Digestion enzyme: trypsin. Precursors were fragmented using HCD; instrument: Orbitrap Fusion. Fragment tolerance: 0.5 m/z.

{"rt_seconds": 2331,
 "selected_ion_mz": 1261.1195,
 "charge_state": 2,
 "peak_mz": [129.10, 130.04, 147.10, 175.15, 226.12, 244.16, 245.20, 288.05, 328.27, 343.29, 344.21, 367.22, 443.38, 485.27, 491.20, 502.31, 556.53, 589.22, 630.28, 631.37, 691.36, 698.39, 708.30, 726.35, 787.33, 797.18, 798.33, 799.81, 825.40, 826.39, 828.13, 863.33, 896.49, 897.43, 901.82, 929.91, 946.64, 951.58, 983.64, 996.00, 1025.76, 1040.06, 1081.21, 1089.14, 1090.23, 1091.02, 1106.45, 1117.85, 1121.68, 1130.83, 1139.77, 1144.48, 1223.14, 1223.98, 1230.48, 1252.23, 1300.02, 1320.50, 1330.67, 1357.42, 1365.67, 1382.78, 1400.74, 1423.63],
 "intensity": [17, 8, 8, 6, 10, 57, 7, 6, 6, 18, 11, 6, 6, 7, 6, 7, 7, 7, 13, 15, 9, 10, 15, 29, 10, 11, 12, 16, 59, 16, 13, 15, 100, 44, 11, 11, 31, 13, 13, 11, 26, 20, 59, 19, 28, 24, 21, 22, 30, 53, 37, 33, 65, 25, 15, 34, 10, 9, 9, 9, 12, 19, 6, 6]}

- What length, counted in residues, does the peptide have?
  Residues: 22.

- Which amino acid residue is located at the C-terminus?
  K = lysine.

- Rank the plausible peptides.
  SSQQASHVAPKETFTYEWTVPK
Match confidence: 99%

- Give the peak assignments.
  129.10	y1-H2O+
147.10	y1+ or a2+
175.15	b2+
226.12	y2-H2O+
244.16	y2+
343.29	y3+
485.27	b5-NH3+
502.31	b5+
589.22	b6+
630.28	y5+
698.39	a7+
708.30	b7-H2O+
726.35	b7+
825.40	b8+
826.39	b8+ iso1
896.49	b9+
897.43	b9+ iso1
946.64	b17++
1090.23	b19++
1121.68	b11+
1139.77	b20++
1252.23	prec-H2O++
1382.78	y11-H2O+
1400.74	y11+